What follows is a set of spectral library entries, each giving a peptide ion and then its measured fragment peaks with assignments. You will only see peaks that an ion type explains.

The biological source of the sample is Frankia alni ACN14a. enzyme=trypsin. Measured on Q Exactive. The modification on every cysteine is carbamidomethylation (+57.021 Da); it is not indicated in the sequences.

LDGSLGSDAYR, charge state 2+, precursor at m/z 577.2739
#1 [86.097,100] imm. L/I
#2 [112.088,6] imm. R-NH3
#3 [136.076,23] imm. Y
#4 [158.093,4] y1-NH3
#5 [175.119,33] y1
#6 [201.123,37] a2
#7 [229.118,17] b2
#8 [260.088,6] internal DGS
#9 [286.141,5] b3
#10 [355.159,12] b4-H2O
#11 [373.172,7] b4
#12 [409.220,12] y3
#13 [611.278,7] y5
#14 [668.301,49] y6
#15 [781.384,19] y7
#16 [868.413,5] y8
#17 [925.440,22] y9
#18 [1040.458,18] y10
Match confidence: 0.90

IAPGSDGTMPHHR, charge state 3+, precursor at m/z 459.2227
#1 [104.053,22] imm. M
#2 [110.072,11] imm. H
#3 [112.087,7] imm. R-NH3
#4 [127.087,12] internal PG-CO
#5 [155.082,29] internal PG
#6 [157.134,50] a2
#7 [158.092,6] y1-NH3
#8 [175.119,60] y1
#9 [185.129,32] b2
#10 [225.122,8] y3++
#11 [235.119,5] internal PH
#12 [242.113,10] internal PGS
#13 [273.649,33] y4++
#14 [312.178,27] y2
#15 [357.141,26] internal PGSD
#16 [397.849,62] y11+++
#17 [418.206,14] y7++
#18 [449.239,13] y3
#19 [475.719,5] y8++
#20 [515.206,9] internal PGSDGT
#21 [519.235,17] y9++
#22 [529.268,5] y4-NH3
#23 [538.740,9] y10-H2O++
#24 [546.291,100] y4
#25 [547.743,39] y10++
#26 [587.268,8] y11-H2O++
#27 [596.270,31] y11++
#28 [677.330,16] y5
#29 [778.377,5] y6
#30 [835.399,18] y7
#31 [950.430,7] y8
#32 [1037.460,6] y9
#33 [1094.474,12] y10
Match confidence: 0.99

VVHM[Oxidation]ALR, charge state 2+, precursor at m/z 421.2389
#1 [72.081,58] imm. V
#2 [86.097,24] imm. L/I
#3 [110.072,89] imm. H
#4 [112.087,10] imm. R-NH3
#5 [171.149,55] a2
#6 [175.119,53] y1
#7 [237.135,7] internal VH
#8 [290.171,100] y5-CH4SO++
#9 [322.170,76] y5++
#10 [336.203,6] b3
#11 [359.242,7] y3
#12 [371.708,22] y6++
#13 [389.239,7] parent-CH4SO++
#14 [442.277,33] y4-CH4SO
#15 [506.275,12] y4
#16 [579.335,28] y5-CH4SO
#17 [643.327,7] y5
Match confidence: 0.99

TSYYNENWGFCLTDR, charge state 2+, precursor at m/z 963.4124
#1 [136.076,100] imm. Y
#2 [161.092,6] a2
#3 [171.076,6] b2-H2O
#4 [175.119,53] y1
#5 [189.087,8] b2
#6 [197.128,6] internal LT-H2O
#7 [215.139,5] internal LT
#8 [223.108,5] internal SY-CO
#9 [244.092,8] internal NE
#10 [251.103,5] internal SY
#11 [278.113,8] internal YN
#12 [290.146,11] y2
#13 [299.140,14] internal YY-CO
#14 [327.132,7] internal YY
#15 [334.139,38] b3-H2O
#16 [352.150,12] b3
#17 [358.137,5] internal NEN
#18 [391.194,19] y3
#19 [407.157,5] internal YNE
#20 [504.278,12] y4
#21 [664.309,25] y5
#22 [758.297,6] b6
#23 [811.377,16] y6
#24 [868.398,83] y7
#25 [1054.479,45] y8
#26 [1168.522,43] y9
#27 [1297.565,24] y10
#28 [1394.572,7] y11-NH3
#29 [1411.604,38] y11
#30 [1557.655,5] y12-NH3
#31 [1574.669,20] y12
Match confidence: 0.99

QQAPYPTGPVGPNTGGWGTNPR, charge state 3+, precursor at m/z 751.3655
#1 [155.082,17] internal GP
#2 [159.091,10] imm. W
#3 [175.119,12] y1
#4 [212.103,22] internal PN
#5 [233.129,34] internal PY-CO
#6 [239.114,17] b2-H2O
#7 [240.097,31] b2-NH3
#8 [254.150,10] internal GPV
#9 [255.145,9] y2-NH3
#10 [257.124,22] b2
#11 [261.123,13] internal PY
#12 [272.172,35] y2
#13 [310.151,20] b3-H2O
#14 [311.134,25] b3-NH3
#15 [328.161,26] b3
#16 [386.214,15] y3
#17 [408.186,13] b4-NH3
#18 [452.250,18] internal PTGPV
#19 [487.263,15] y4
#20 [509.273,12] internal PTGPVG
#21 [544.284,62] y5
#22 [569.771,10] y11-H2O++
#23 [570.268,44] b5-H2O
#24 [578.778,21] y11++
#25 [588.278,23] b5
#26 [598.285,12] y12-H2O++
#27 [598.780,16] y12-NH3++
#28 [607.289,15] y12++
#29 [705.347,15] y14++
#30 [730.363,23] y6
#31 [733.864,11] y15++
#32 [769.379,12] y7-H2O
#33 [787.384,43] y7
#34 [824.401,12] y17-NH3++
#35 [825.391,18] b8-H2O
#36 [832.913,11] y17++
#37 [843.400,31] b8
#38 [844.406,100] y8
#39 [945.457,46] y9
#40 [1021.508,9] b10-H2O
#41 [1041.487,24] y10-H2O
#42 [1059.499,22] y10
#43 [1139.531,14] y11-NH3
#44 [1156.550,65] y11
#45 [1195.562,11] y12-H2O
#46 [1196.553,14] y12-NH3
#47 [1213.571,66] y12
#48 [1312.640,9] y13
Match confidence: 0.99